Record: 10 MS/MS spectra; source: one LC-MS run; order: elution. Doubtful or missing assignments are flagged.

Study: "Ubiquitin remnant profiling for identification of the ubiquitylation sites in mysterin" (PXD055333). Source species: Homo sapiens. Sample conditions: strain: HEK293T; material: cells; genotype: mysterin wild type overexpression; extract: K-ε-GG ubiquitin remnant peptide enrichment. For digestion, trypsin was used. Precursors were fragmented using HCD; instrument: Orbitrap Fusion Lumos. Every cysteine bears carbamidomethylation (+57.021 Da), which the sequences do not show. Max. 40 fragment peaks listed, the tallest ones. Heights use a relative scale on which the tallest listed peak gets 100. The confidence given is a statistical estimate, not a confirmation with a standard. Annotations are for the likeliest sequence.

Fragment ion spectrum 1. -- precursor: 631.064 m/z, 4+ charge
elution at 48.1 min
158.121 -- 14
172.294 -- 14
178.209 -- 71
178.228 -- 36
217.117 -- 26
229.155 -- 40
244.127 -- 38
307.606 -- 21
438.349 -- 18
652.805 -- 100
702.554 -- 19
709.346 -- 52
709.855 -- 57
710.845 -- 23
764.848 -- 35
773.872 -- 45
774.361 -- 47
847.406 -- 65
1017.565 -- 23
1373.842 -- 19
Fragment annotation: {"y11++": 652.805, "y12++ +L": 709.346, "y14++ +FE": 847.406, "b12++": 773.872, "y13-H2O++": 764.848}
Sequence: K[+114.0429]QAQEKFELSENCSERPGLR with an M+1 precursor
Reliability: 40%
Other possibilities: KQAQEK[+114.0429]FELSENCSERPGLR with an M+1 precursor [15%]; something unlisted [45%]
The fragments leave the site open.
Precursor neutral mass: 2520.227 Da (M+1 peak)

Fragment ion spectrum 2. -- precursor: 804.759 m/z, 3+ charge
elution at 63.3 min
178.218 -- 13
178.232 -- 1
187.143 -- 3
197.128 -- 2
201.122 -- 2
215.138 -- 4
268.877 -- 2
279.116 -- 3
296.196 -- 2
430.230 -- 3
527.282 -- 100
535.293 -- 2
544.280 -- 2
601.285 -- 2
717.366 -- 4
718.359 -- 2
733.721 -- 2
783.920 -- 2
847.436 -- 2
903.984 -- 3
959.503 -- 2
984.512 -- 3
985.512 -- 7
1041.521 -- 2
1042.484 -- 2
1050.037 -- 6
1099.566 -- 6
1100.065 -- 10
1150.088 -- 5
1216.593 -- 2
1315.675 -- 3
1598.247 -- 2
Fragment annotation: {"y5": 717.366, "y6 +K[+114.0429]": 959.503, "y7++ +Q": 544.280, "y8 +E": 1216.593, "y9 +V": 1315.675, "y12++ +QHI": 847.436, "y13++ +L": 903.984, "y14++ +Y": 985.512, "y15++ +E": 1050.037, "y16++ +V": 1099.566, "y17++ +T": 1150.088, "b2 +IT": 215.138, "b8": 984.512, "y15-NH3++": 1041.521, "b2-H2O": 197.128, "b3-H2O": 296.196, "a2": 187.143, "y16++ M+1": 1100.065}
Sequence: ITVEYLQHIVEQK[+114.0429]NGK[+114.0429]ER
Reliability: 85%
Other possibilities: something unlisted [15%]
PTMs: a diglycine remnant of ubiquitin on K13 and a diglycine remnant of ubiquitin on K16
Elemental formula: C104H170N32O34
Protein's organism: Homo sapiens
Precursor neutral mass: 2411.255 Da

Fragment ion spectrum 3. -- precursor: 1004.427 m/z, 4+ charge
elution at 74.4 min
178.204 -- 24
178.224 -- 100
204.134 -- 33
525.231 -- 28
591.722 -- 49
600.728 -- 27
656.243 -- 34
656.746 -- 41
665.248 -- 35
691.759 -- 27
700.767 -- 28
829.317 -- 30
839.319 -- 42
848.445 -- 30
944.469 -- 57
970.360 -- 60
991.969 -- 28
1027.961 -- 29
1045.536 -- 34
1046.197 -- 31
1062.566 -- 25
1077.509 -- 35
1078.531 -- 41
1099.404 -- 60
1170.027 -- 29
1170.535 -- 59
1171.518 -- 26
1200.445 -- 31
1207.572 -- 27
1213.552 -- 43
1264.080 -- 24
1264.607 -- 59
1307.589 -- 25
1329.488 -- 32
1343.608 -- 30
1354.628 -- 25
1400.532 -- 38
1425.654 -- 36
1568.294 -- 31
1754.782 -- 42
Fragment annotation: {"y2 +GK": 204.134, "y7": 848.445, "y9 +TE": 1078.531, "y10 +E": 1207.572, "y11 +M[+15.9949]": 1354.628, "y12 +A": 1425.654, "y15 +AEE": 1754.782, "y21++": 1170.027, "y22++ +S": 1213.552, "y23++ +T": 1264.080, "y24++ +S": 1307.589, "b8": 839.319, "b9 +M": 970.360, "b10 +E": 1099.404, "b11 +T": 1200.445, "b11++": 600.728, "b12 +E": 1329.488, "b12++": 665.248, "b13 +A": 1400.532, "b13++": 700.767, "b11-H2O++": 591.722, "b12-H2O++": 656.243, "b13-H2O++": 691.759, "b16-H2O++": 829.317, "b12-H2O++ M+1": 656.746, "y21++ M+1": 1170.535}
Sequence: AEDGHEEAMETEASTSGEVAEVAEEAM[+15.9949]ETESSEK[+114.0429]VGK with an M+1 precursor
Reliability: 90%
Other possibilities: none
PTMs: oxidation on M27 and a diglycine remnant of ubiquitin on K34
Elemental formula: C159H253N43O74S2
Protein's organism: Homo sapiens
Precursor neutral mass: 4013.679 Da (M+1 peak)

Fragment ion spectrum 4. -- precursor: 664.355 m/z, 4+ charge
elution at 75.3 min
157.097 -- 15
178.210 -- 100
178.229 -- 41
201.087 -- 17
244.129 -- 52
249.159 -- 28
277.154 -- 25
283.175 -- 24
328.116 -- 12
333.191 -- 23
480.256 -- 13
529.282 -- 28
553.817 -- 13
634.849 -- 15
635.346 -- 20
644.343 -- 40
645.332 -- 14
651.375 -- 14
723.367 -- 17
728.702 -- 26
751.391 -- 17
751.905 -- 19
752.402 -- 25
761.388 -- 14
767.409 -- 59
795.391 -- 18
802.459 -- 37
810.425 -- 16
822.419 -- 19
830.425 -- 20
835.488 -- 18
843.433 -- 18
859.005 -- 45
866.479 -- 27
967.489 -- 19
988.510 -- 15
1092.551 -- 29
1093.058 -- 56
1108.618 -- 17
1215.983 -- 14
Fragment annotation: {"y2 +WK": 333.191, "y3 +F": 480.256, "y6 +STV": 767.409, "y7 +V": 866.479, "y8 +K[+114.0429]": 1108.618, "b11++": 634.849, "y17-H2O++": 1093.058, "b11++ M+1": 635.346}
Sequence: KPPKPQLMANYYNK[+114.0429]VSTVFWK with an M+1 precursor
Reliability: 50%
Other possibilities: KPPK[+114.0429]PQLMANYYNKVSTVFWK with an M+1 precursor [20%]; K[+114.0429]PPKPQLMANYYNKVSTVFWK with an M+1 precursor [15%]
The fragments leave the site open.
Protein's organism: Homo sapiens
Precursor neutral mass: 2653.391 Da (M+1 peak)

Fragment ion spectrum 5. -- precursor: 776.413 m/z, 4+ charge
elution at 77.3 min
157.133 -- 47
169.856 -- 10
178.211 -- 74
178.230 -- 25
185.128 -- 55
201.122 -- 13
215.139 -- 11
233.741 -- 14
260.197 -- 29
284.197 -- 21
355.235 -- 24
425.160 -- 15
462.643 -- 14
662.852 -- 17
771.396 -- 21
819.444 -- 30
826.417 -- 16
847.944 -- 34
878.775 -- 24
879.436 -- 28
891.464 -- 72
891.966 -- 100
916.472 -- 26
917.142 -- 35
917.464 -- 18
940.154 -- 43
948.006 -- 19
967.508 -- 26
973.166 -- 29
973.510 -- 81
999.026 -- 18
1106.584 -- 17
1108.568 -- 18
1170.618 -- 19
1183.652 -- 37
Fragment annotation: {"y2 +IK": 260.197, "y13++": 819.444, "y14++ +G": 847.944, "y15++ +S": 891.464, "y16++ +L": 948.006, "y23+++": 878.775, "y24+++ +I": 916.472, "y25+++ +A": 940.154, "y26+++ +V": 973.166, "b2 +AL": 185.128, "b3 +V": 284.197, "b4 +A": 355.235, "b11": 1106.584, "a2": 157.133, "LS internal": 201.122, "TL internal": 215.139, "y15++ M+1": 891.966}
Sequence: ALVAIGTHDLDTLSGPFTYTAK[+114.0429]RPSDIK with an M+1 precursor
Reliability: 90%
Other possibilities: none
PTMs: a diglycine remnant of ubiquitin on K22
Elemental formula: C138H221N37O44
Protein's organism: Homo sapiens
Precursor neutral mass: 3101.623 Da (M+1 peak)

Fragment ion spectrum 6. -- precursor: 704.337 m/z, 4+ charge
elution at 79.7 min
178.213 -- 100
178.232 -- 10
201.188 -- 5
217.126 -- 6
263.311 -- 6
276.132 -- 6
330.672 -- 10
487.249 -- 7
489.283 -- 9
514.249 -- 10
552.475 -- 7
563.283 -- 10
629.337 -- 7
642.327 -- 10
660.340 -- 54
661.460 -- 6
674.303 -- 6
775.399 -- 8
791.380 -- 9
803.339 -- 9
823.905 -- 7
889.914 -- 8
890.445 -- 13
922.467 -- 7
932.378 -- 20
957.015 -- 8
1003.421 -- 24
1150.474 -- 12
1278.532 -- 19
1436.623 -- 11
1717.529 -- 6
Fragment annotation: {"y5": 563.283, "y6 +P": 660.340, "y6++": 330.672, "y7 +M": 791.380, "y8 +V": 890.445, "b5": 674.303, "b6 +E": 803.339, "b7 +E": 932.378, "b8 +A": 1003.421, "b9 +F": 1150.474, "b10 +Q": 1278.532, "b12 +GT": 1436.623, "FQ internal": 276.132, "K[+114.0429]VF internal": 489.283}
Sequence: RLDECEEAFQGTK[+114.0429]VFVMPN[+0.9840]GMLK
Reliability: 75%
Other possibilities: something unlisted [25%]
Precursor neutral mass: 2813.319 Da

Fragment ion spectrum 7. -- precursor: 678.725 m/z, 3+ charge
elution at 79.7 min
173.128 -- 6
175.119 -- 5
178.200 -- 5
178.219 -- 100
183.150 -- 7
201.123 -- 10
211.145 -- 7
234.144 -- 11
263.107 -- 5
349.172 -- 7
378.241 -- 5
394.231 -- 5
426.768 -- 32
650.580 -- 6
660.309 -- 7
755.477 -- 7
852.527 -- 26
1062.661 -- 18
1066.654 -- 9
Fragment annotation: {"y1 +R": 175.119, "y7": 755.477, "y7++": 378.241, "y8 +P": 852.527, "y8++": 426.768, "y10 +PL": 1062.661, "b5": 660.309}
Sequence: SK[+114.0429]IGCPLTPLPPVSIAIR with an M+1 precursor
Reliability: 90%
Other possibilities: none
PTMs: a diglycine remnant of ubiquitin on K2
Elemental formula: C91H157N25O25S
Protein's organism: Homo sapiens
Precursor neutral mass: 2033.153 Da (M+1 peak)

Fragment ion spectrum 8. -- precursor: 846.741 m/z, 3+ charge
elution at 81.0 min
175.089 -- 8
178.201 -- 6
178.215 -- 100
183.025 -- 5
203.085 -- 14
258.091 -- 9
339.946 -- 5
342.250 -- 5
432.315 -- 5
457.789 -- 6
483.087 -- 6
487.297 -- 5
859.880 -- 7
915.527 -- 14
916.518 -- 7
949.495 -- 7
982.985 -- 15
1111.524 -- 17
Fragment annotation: {"y4": 487.297, "y8": 915.527, "y16++": 982.985, "y18++ +PC": 1111.524, "b2 +AM": 203.085, "a2": 175.089}
Sequence: AMLPCPDYDTDTK[+114.0429]TVLDQALR with an M+1 precursor
Reliability: 90%
Other possibilities: none
PTMs: a diglycine remnant of ubiquitin on K13
Elemental formula: C107H173N29O38S2
Protein's organism: Homo sapiens
Precursor neutral mass: 2537.201 Da (M+1 peak)

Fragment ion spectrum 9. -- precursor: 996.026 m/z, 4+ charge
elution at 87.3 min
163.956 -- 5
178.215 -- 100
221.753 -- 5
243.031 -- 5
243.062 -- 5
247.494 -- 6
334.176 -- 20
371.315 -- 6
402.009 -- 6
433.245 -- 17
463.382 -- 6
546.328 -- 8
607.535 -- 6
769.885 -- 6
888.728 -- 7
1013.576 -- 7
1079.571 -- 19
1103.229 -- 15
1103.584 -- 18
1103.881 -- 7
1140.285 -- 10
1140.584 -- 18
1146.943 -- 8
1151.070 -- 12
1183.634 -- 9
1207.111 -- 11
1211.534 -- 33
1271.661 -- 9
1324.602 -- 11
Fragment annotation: {"y11": 1211.534, "y12 +L": 1324.602, "y22++": 1207.111, "y28+++": 1079.571, "y29+++ +A": 1103.229, "y31+++ +IQ": 1183.634, "b3 +GIY": 334.176, "b4 +V": 433.245, "b5 +I": 546.328}
Sequence: GIYVIQAPK[+114.0429]GGQK[+114.0429]ISPDTVLHLILPESPGSHEESR
Reliability: 25%
Other possibilities: something unlisted [75%]
Precursor neutral mass: 3980.075 Da

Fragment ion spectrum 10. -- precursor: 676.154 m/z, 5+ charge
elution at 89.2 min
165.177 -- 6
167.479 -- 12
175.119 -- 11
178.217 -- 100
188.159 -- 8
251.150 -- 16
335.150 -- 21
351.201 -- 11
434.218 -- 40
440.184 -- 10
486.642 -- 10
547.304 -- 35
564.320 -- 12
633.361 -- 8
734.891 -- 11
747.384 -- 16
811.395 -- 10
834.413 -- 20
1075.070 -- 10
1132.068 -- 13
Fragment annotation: {"y1 +R": 175.119, "y2 +C": 335.150, "y3 +V": 434.218, "y4 +I": 547.304, "y6 +AE": 747.384, "y7 +S": 834.413, "b2 +LH": 251.150, "b5 +EAI": 564.320, "FYE internal": 440.184}
Sequence: LHEAICSSTK[+114.0429]LLK[+114.0429]FYELPALSAEIVCR
Reliability: 35%
Other possibilities: something unlisted [65%]
Precursor neutral mass: 3375.734 Da